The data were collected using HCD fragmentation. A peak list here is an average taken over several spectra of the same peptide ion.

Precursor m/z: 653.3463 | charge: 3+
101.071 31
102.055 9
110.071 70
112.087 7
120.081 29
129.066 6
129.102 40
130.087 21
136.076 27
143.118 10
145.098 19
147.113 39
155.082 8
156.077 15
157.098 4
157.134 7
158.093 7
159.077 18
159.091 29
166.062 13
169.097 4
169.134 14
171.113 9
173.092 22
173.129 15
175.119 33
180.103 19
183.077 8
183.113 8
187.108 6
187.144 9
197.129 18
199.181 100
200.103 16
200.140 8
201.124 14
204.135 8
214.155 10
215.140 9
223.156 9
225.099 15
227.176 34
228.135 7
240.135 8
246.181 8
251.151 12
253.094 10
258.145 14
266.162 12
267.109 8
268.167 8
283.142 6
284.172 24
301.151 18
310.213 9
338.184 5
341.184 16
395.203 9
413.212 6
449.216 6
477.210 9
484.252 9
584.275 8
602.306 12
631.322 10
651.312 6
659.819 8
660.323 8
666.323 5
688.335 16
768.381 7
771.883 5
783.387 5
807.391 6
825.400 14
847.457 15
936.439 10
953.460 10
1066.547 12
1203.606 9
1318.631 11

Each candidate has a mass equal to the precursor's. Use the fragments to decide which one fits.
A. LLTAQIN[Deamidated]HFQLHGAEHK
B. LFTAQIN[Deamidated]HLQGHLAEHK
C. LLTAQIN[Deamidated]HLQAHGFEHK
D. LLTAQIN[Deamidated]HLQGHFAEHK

The answer is D.

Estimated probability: 0.99
Fragment annotation: a2 at 199.181 | Imm-H at 110.071 | y1-H2O at 129.102 | y1 at 147.113 | b2 at 227.176 | Imm-Q at 101.071 | Imm-F at 120.081 | y2 at 284.172 | y1-NH3 at 130.087 | internal TAQ at 301.151 | y7 at 825.400 | y9 at 1066.547 | y10++ at 602.306 | y2-H2O at 266.162 | y11 at 1318.631 | y5 at 631.322 | y8 at 953.460 | y8-NH3 at 936.439 | y4 at 484.252 | y3-H2O at 395.203 | Imm-E at 102.055 | y10 at 1203.606 | b3-H2O at 310.213 | y11++ 13C at 660.323 | y11++ at 659.819 | y6 at 768.381 | y7-H2O at 807.391 | y11-NH3++ at 651.312 | internal TAQ-H2O at 283.142 | y3 at 413.212 | y13-NH3++ at 771.883